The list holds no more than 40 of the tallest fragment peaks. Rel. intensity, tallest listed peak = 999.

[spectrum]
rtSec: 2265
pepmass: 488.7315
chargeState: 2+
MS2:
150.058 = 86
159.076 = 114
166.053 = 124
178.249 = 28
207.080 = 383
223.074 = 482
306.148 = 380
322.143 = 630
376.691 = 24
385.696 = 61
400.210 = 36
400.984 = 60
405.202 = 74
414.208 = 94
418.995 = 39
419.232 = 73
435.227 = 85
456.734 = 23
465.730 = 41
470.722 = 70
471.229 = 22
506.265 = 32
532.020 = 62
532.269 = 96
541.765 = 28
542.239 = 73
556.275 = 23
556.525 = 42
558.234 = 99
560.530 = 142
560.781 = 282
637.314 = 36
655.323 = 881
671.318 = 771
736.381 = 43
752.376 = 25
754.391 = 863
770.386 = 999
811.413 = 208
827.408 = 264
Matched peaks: y2-CH4SO 159.076; y1 166.053; y2 223.074; y3 322.143; y4 435.227; precursor-CH4SO^2 456.734; y5 506.265; b5 542.239; b6-H2O 637.314; b6 655.323; b7-H2O 736.381; b7 754.391; b8 811.413
Leading candidate: THMTAIVGM(+15.99) [0.80] / THM(+15.99)TAIVGM [0.15]
Protein match: ATP-citrate synthase (ACLY, P53396)

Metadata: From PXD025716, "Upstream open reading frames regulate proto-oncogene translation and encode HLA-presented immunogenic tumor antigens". Organism: Homo sapiens. Experimental condition: material: CD34-enriched hematopoietic progenitor cells from mobilized blood; clinical group: benign (no hematological malignancy); extract: HLA class I peptides (W6/32 immunoaffinity); method: nano-LC-MS/MS, Orbitrap Fusion Lumos, CID, positive. Note that the peptides were measured with no protease digestion. Fragmentation method: CID.